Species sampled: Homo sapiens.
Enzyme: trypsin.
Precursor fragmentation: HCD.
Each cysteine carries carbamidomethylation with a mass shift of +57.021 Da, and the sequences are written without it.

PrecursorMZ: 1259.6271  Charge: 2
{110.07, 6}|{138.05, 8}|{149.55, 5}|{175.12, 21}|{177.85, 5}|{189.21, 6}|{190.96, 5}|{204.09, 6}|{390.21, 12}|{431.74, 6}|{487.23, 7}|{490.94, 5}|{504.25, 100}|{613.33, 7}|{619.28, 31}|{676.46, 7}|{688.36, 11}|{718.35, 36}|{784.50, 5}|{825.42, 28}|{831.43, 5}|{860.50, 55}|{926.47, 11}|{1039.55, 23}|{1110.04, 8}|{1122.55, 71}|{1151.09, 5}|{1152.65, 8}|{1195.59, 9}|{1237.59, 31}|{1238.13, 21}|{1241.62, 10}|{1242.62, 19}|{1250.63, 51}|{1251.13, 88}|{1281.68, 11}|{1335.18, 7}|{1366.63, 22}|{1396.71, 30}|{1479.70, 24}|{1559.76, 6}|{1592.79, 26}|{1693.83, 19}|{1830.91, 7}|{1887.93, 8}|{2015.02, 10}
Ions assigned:
| m/z | ion |
|---|---|
| 175.12 | y1 +R |
| 390.21 | y3 +SQ |
| 504.25 | y4 +N |
| 619.28 | y5 +D |
| 718.35 | y6 +V |
| 831.43 | y7 +I |
| 1122.55 | y9 +YQ |
| 1237.59 | y10 +D |
| 1366.63 | y11 +E |
| 1479.70 | y12 +L |
| 1592.79 | y13 +L |
| 1693.83 | y14 +T |
| 1830.91 | y15 +H |
| 1887.93 | y16 +G |
| 1195.59 | y21^2 |
| 688.36 | b7 |
| 825.42 | b8 +H |
| 926.47 | b9 +T |
| 1039.55 | b10 +L |
| 1152.65 | b11 +L |
| 1281.68 | b12 +E |
| 1396.71 | b13 +D |
| 1559.76 | b14 +Y |
| 2015.02 | b18 |
| 487.23 | y4-NH3 |
| 613.33 | b6-H2O |
| 1250.63 | prec-H2O^2 |
| 1251.13 | prec-NH3^2 |
| 110.07 | Imm-H |
Best candidate: KTATQTGHTLLEDYQIVDNSQR
P(correct): 99%
Formula: C106H172N32O39; Monoisotopic mass: 2517.2459 Da; Protein match: Spartin (SPART, Q8N0X7); Position in protein: 615-636; Species: Homo sapiens; Neutral mass: 2517.240 Da; Residues whose order the peaks leave open: T2-T6, S20-Q21